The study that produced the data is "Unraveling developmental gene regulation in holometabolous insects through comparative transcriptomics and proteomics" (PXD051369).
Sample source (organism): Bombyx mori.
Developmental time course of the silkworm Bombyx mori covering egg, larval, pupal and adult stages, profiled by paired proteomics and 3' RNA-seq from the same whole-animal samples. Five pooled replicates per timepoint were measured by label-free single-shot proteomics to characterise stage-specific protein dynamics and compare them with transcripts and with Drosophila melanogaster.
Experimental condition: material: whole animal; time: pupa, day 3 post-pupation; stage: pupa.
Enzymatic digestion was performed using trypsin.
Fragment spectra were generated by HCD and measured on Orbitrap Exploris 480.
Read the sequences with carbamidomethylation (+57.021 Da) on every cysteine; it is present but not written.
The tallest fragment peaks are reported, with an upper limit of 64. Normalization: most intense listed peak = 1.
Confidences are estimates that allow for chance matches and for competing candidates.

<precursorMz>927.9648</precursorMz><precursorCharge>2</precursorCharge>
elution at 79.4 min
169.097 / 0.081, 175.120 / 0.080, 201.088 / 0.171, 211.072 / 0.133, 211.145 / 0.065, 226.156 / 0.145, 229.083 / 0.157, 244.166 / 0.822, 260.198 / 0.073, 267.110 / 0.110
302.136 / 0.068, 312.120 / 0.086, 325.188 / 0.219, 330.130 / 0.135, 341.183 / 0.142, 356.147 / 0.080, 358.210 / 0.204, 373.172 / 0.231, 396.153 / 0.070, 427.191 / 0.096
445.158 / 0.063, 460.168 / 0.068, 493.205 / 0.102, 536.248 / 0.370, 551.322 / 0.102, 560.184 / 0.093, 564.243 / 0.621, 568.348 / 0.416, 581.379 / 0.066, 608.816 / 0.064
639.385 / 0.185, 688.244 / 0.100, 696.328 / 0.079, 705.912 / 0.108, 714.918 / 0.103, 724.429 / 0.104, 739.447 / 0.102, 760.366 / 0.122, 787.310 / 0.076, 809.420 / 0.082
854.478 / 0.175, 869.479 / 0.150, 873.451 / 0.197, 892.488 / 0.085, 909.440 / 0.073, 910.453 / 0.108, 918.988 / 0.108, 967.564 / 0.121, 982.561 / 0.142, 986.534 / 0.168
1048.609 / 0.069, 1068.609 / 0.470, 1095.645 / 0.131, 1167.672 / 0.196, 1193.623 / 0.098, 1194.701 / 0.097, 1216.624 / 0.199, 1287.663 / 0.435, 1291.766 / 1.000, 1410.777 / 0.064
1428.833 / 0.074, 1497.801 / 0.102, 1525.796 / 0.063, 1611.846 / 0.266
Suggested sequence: [+42.0106]-DATDDQVTIDSAHAILK (75%)
Measured neutral mass: 1853.915 Da
Identified fragments: 201.088 -> a(2); 211.072 -> b(2)-18; 229.083 -> b(2); 260.198 -> y(2); 302.136 -> a(3); 312.120 -> b(3)-18; 330.130 -> b(3); 445.158 -> b(4); 460.168 -> int. TDDQ; 560.184 -> b(5); 581.379 -> y(5); 688.244 -> b(6); 739.447 -> y(7); 787.310 -> b(7); 854.478 -> y(8); 967.564 -> y(9); 1068.609 -> y(10); 1167.672 -> y(11); 1410.777 -> y(13); 1525.796 -> y(14)